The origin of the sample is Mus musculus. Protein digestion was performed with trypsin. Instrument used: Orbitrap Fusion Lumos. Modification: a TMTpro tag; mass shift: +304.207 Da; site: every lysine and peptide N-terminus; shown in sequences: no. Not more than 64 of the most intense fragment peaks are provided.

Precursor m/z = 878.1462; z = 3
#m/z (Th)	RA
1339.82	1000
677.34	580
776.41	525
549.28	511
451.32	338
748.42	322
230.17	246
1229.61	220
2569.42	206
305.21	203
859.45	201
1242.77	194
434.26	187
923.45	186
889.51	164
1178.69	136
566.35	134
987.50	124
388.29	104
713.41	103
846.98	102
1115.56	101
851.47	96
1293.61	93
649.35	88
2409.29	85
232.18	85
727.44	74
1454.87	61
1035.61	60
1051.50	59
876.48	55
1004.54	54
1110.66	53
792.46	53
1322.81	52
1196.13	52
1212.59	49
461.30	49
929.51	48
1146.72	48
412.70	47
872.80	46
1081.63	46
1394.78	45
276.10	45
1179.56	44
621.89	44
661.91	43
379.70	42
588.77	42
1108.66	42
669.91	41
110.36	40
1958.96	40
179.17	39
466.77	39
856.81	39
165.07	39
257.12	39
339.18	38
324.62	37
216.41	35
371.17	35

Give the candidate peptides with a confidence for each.
EDQVM[Oxidation]QQNPPKFDK
Confidence: 99%

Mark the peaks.
* 257.12 = internal-QQ
* 276.10 = internal-M[Oxidation]Q
* 305.21 = cleaved tag
* 371.17 = internal-QQN
* 434.26 = b1
* 451.32 = y1
* 549.28 = b2
* 566.35 = y2
* 621.89 = y5²⁺
* 649.35 = a3
* 677.34 = b3
* 713.41 = y3
* 727.44 = y7²⁺
* 748.42 = a4
* 776.41 = b4
* 792.46 = internal-PKFD
* 846.98 = y9-NH3²⁺
* 856.81 = parent-CH4SO³⁺
* 859.45 = b5-CH4SO
* 889.51 = internal-PPKFD
* 923.45 = b5
* 987.50 = b6-CH4SO
* 1051.50 = b6
* 1115.56 = b7-CH4SO
* 1179.56 = b7
* 1229.61 = b8-CH4SO
* 1242.77 = y5
* 1293.61 = b8
* 1339.82 = y6